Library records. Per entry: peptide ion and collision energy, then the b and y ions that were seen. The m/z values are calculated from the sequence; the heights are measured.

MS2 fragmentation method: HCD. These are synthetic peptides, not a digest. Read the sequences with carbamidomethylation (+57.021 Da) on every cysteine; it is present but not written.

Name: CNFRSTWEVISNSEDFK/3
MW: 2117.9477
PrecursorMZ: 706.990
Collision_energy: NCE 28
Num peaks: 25
147.113 50 y1
275.081 50 b2
294.181 120 y2
409.208 60 y3
470.225 60 y8++
476.708 120 b7++
538.251 40 y4
541.230 729 b8++
578.250 30 b4
590.764 250 b9++
625.283 100 y5
647.306 20 b10++
665.282 20 b5
690.822 20 b11++
739.326 250 y6
766.330 150 b6
826.358 999 y7
922.944 40 y15++
939.442 589 y8
952.409 210 b7
1038.510 200 y9
1081.452 470 b8
1167.553 70 y10
1180.520 330 b9
1293.604 30 b10

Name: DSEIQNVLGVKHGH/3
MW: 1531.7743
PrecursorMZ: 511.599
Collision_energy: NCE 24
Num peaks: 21
156.077 60 y1
203.066 230 b2
213.098 20 y2
317.675 60 y6++
332.109 280 b3
350.157 40 y3
374.217 70 y7++
423.751 50 y8++
445.193 80 b4
478.252 60 y4
480.772 320 y9++
544.802 859 y10++
577.320 20 y5
601.344 999 y11++
634.342 140 y6
665.865 649 y12++
709.381 30 y13++
747.426 130 y7
786.363 20 b7
846.494 20 y8
960.537 30 y9

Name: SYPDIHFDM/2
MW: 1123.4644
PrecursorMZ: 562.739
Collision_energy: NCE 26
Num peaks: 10
150.058 20 y1
251.103 180 b2
265.085 20 y2
412.154 10 y3
437.692 999 y7++
519.224 20 y8++
549.213 40 y4
662.297 70 y5
777.324 40 y6
874.376 829 y7

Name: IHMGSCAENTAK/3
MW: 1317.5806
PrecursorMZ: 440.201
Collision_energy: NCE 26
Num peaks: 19
147.113 230 y1
218.150 60 y2
251.150 280 b2
263.626 50 b5++
281.645 30 y5++
317.164 40 y6++
319.198 140 y3
343.641 60 b6++
379.160 40 b7++
382.191 80 b3
397.179 90 y7++
433.241 519 y4
439.212 130 b4
526.244 300 b5
562.283 899 y5
633.320 999 y6
686.275 270 b6
757.312 110 b7
793.351 30 y7